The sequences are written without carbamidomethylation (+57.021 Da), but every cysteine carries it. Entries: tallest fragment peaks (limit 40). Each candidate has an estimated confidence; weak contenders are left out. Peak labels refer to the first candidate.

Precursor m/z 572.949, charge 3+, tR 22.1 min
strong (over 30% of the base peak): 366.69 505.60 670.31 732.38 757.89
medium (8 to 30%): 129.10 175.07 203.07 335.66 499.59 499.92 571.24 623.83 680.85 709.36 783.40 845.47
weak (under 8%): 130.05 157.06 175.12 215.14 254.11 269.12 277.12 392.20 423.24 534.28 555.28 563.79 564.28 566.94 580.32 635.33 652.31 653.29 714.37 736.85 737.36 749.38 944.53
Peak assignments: {"175.12": "y1 +R", "534.28": "y4 +ACK", "635.33": "y5 +T", "732.38": "y6 +P", "366.69": "y6++", "845.47": "y7 +L", "423.24": "y7++", "944.53": "y8 +V", "580.32": "y10++ +SQ", "623.83": "y11++ +S", "680.85": "y12++ +N", "709.36": "y13++ +G", "757.89": "y14++ +P", "505.60": "y14+++", "203.07": "b2 +DS", "714.37": "y6-H2O", "749.38": "y14-NH3++", "175.07": "a2", "566.94": "prec-H2O+++", "269.12": "internal-PGN", "571.24": "internal-PGNSSQ"}
First choice: DSPGNSSQVLPTACKR - 99%
Chemical formula: C69H117N23O26S; Bond coverage: 11 of 15; Neutral mass: 1715.825 Da

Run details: Conditions of this sample: run type: standard. Precursors were fragmented using HCD. Source: synthetic peptides.